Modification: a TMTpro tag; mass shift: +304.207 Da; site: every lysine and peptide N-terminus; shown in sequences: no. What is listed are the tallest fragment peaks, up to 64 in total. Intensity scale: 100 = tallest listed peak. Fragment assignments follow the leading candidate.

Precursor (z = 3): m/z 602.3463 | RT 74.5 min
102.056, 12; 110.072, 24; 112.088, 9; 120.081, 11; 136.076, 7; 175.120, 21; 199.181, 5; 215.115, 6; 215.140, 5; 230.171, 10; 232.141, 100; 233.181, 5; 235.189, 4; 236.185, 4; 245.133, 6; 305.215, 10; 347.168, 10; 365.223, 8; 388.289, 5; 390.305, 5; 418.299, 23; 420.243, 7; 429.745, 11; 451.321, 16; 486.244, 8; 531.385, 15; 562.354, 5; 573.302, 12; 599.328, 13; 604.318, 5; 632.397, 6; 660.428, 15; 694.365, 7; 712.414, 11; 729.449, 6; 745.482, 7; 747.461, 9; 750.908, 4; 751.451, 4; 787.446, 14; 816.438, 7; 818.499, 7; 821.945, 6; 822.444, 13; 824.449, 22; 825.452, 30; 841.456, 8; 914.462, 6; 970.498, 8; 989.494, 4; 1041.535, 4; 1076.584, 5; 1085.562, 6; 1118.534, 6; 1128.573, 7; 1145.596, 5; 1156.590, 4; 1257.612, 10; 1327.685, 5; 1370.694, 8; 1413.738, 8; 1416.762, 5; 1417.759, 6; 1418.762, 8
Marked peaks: imm(E) at 102.056 | imm(R-NH3) at 112.088 | y1 at 175.120 | y2-NH3 at 215.115 | y2 at 232.141 | intact tag at 305.215 | y3 at 347.168 | y6^2 at 365.223 | a1 at 390.305 | b1 at 418.299 | y7^2 at 429.745 | y4-NH3 at 486.244 | b2 at 531.385 | y10^2 at 573.302 | y5-NH3 at 599.328 | b3 at 660.428 | y12^2 at 694.365 | y6-NH3 at 712.414 | b4 at 747.461 | b11^2 at 787.446 | b5 at 818.499 | y7-NH3 at 841.456 | y8-NH3 at 970.498 | y9-NH3 at 1041.535 | b7 at 1076.584 | y10-NH3 at 1128.573 | y10 at 1145.596 | y11-NH3 at 1257.612 | y12-NH3 at 1370.694
Hits:
* LIESAEELIRDGR: 99%
PTMs: only the fixed ones; Molecular formula: C71[13C]7H134N20[15N]2O26; Error: +8.6 ppm; Intensity explained: 57%; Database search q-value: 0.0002; From protein: DnaJ homolog subfamily C member 3 (Dnajc3, Q91YW3); Location: 271-283; Order taken from the database: L8-R10

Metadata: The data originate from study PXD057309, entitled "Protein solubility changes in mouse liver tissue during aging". Sample: Mus musculus. Sample details: run type: fraction series; material: liver; fraction: 40. Enzyme used for proteolysis: trypsin. Acquisition details: instrument Orbitrap Exploris 480, fragmentation HCD.